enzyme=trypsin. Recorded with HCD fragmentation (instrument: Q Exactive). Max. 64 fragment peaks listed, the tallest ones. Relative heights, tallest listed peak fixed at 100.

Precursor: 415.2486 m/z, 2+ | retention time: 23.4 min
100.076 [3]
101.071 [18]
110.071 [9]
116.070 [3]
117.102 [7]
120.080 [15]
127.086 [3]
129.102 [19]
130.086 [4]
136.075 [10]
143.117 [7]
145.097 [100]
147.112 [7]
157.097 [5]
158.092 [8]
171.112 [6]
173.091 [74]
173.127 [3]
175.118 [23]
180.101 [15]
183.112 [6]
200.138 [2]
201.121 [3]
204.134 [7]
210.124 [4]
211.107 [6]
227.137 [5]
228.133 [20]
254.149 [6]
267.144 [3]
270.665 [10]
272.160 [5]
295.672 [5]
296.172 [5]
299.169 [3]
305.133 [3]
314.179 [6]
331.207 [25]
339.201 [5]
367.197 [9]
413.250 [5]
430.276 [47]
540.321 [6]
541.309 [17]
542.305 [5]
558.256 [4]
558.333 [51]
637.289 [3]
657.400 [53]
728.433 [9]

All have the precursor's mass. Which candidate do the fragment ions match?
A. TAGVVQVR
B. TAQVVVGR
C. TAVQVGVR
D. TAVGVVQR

C

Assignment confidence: 99%
Matched peaks: imm(Q) 101.071; int. VG-CO 129.102; int. AV-CO 143.117; a2 145.097; int. VG 157.097; y1-NH3 158.092; int. AV 171.112; b2 173.091; y1 175.118; int. VQ-CO 200.138; int. VQ 228.133; b3-H2O 254.149; b3 272.160; int. AVQ 299.169; y3-NH3 314.179; y3 331.207; y4-NH3 413.250; y4 430.276; y5-NH3 541.309; y5 558.333; y6 657.400; y7 728.433